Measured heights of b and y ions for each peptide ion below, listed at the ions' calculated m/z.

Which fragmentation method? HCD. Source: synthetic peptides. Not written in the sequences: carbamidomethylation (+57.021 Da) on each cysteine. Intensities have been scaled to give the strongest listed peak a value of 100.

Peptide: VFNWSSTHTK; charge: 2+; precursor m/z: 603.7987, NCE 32
(147.113, 7) <y1>
(247.144, 53) <b2>
(248.160, 13) <y2>
(361.187, 31) <b3>
(385.219, 17) <y3>
(423.709, 7) <y7++>
(480.730, 16) <y8++>
(486.267, 11) <y4>
(547.266, 2) <b4>
(554.265, 18) <y9++>
(573.299, 26) <y5>
(660.331, 92) <y6>
(721.330, 2) <b6>
(846.410, 62) <y7>
(960.453, 100) <y8>
(1060.485, 1) <b9>
(1107.522, 16) <y9>

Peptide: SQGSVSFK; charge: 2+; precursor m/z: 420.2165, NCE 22
(147.113, 5) <y1>
(216.098, 39) <b2>
(273.119, 2) <b3>
(294.181, 2) <y2>
(376.701, 7) <y7++>
(381.213, 6) <y3>
(480.282, 2) <y4>
(567.314, 4) <y5>
(624.335, 100) <y6>

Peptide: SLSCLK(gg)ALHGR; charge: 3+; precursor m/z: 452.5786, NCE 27
(175.119, 2) <y1>
(185.103, 1) <y3++>
(201.123, 15) <b2>
(232.140, 9) <y2>
(277.164, 1) <y5++>
(288.155, 1) <b3>
(369.199, 13) <y3>
(398.233, 7) <y6++>
(454.775, 12) <y7++>
(482.283, 8) <y4>
(534.790, 14) <y8++>
(553.320, 15) <y5>
(578.306, 100) <y9++>
(634.848, 2) <y10++>
(795.458, 8) <y6>
(908.542, 5) <y7>

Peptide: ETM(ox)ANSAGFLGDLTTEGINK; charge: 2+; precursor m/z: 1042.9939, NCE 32
(147.113, 9) <y1>
(231.098, 3) <b2>
(261.156, 54) <y2>
(374.240, 9) <y3>
(378.133, 25) <b3>
(431.261, 65) <y4>
(449.170, 15) <b4>
(560.304, 26) <y5>
(563.213, 9) <b5>
(650.245, 8) <b6>
(661.352, 42) <y6>
(721.282, 3) <b7>
(762.399, 35) <y7>
(778.304, 3) <b8>
(875.483, 35) <y8>
(925.372, 8) <b9>
(990.510, 16) <y9>
(1047.532, 100) <y10>
(1160.616, 52) <y11>
(1307.684, 22) <y12>
(1364.706, 72) <y13>
(1435.743, 23) <y14>
(1522.775, 22) <y15>
(1636.818, 8) <y16>

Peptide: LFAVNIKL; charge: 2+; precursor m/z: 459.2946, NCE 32
(132.102, 12) <y1>
(260.197, 55) <y2>
(261.160, 57) <b2>
(329.218, 4) <y6++>
(332.197, 13) <b3>
(373.281, 20) <y3>
(402.753, 5) <y7++>
(487.324, 25) <y4>
(545.308, 17) <b5>
(586.392, 22) <y5>
(657.429, 100) <y6>
(804.498, 49) <y7>

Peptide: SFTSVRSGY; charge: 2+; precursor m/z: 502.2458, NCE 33
(182.081, 6) <y1>
(235.108, 18) <b2>
(239.103, 4) <y2>
(336.155, 3) <b3>
(482.236, 10) <y4>
(581.304, 16) <y5>
(668.336, 42) <y6>
(769.384, 100) <y7>
(822.410, 2) <b8>
(916.452, 1) <y8>

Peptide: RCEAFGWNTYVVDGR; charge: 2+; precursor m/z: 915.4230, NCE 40
(175.119, 27) <y1>
(232.140, 100) <y2>
(317.139, 2) <b2>
(347.167, 9) <y3>
(446.182, 6) <b3>
(446.236, 1) <y4>
(454.198, 2) <b7++>
(517.219, 5) <b4>
(545.304, 2) <y5>
(561.743, 4) <b9++>
(664.287, 6) <b5>
(708.367, 2) <y6>
(721.309, 11) <b6>
(809.415, 3) <y7>
(907.388, 12) <b7>
(923.458, 2) <y8>
(1021.431, 5) <b8>
(1122.479, 6) <b9>
(1166.559, 5) <y10>
(1285.542, 2) <b10>
(1313.627, 3) <y11>
(1384.664, 6) <y12>
(1598.706, 7) <b13>
(1673.738, 2) <y14>

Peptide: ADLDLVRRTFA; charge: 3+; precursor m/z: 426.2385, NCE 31
(187.071, 10) <b2>
(237.123, 2) <y2>
(375.224, 2) <y6++>
(431.767, 39) <y7++>
(489.280, 30) <y8++>
(494.272, 3) <y4>
(545.822, 100) <y9++>
(594.330, 11) <b10++>
(603.336, 90) <y10++>

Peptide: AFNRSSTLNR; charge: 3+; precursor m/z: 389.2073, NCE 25
(175.119, 3) <y1>
(219.113, 4) <b2>
(289.162, 6) <y2>
(402.246, 9) <y3>
(417.233, 3) <y7++>
(474.254, 100) <y8++>
(503.294, 8) <y4>
(547.789, 52) <y9++>
(590.326, 2) <y5>
(663.321, 2) <b6>
(677.358, 2) <y6>
(764.369, 1) <b7>